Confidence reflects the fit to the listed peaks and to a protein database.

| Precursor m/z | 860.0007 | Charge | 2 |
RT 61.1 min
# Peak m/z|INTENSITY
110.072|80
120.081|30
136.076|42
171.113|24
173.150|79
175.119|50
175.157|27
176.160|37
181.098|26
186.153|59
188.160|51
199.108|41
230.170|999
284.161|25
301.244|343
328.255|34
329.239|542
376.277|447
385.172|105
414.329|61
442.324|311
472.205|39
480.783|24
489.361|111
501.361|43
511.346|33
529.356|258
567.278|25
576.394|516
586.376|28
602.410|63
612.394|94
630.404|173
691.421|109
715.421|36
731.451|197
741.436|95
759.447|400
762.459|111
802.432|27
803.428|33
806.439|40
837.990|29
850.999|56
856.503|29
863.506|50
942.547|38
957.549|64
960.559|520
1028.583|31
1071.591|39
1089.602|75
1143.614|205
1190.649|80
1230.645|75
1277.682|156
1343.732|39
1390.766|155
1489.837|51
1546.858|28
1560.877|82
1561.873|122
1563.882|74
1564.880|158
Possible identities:
  [+229.1629]-VLSTEPTADSIK[+229.1629], probability 0.99
Molecular formula: C70[13C]8H133N15[15N]2O25 | Explained intensity: 84% | Bonds covered: 11 of 11 | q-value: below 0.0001 | Neutral mass: 1717.987 Da
Labelled peaks:
  376.277 y1 +K[+229.1629]
  489.361 y2 +I
  576.394 y3 +S
  691.421 y4 +D
  762.459 y5 +A
  863.506 y6 +T
  960.559 y7 +P
  480.783 y7^2
  1089.602 y8 +E
  1190.649 y9 +T
  1277.682 y10 +S
  1390.766 y11 +L
  329.239 b1 +[+229.1629]-V
  442.324 b2 +L
  529.356 b3 +S
  630.404 b4 +T
  759.447 b5 +E
  856.503 b6 +P
  957.549 b7 +T
  1028.583 b8 +A
  1143.614 b9 +D
  1230.645 b10 +S
  1343.732 b11 +I
  942.547 y7-H2O
  1071.591 y8-H2O
  511.346 b3-H2O
  612.394 b4-H2O
  741.436 b5-H2O
  301.244 a1
  414.329 a2
  501.361 a3
  602.410 a4
  731.451 a5
  850.999 precursor-H2O^2
  171.113 int. PT-CO
  181.098 int. PT-H2O
  199.108 int. PT
  385.172 int. PTAD
  472.205 int. PTADS
  230.170 intact tag

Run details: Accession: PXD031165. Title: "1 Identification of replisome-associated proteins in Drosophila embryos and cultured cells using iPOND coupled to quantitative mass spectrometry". Biological source: Drosophila melanogaster. Recorded for this sample: extract: iPOND streptavidin pull-down of EdU-labelled nascent chromatin; multiplexed conditions: EdU pulse and thymidine chase replicates. Protease for the digest: trypsin. Fragmentation method: HCD.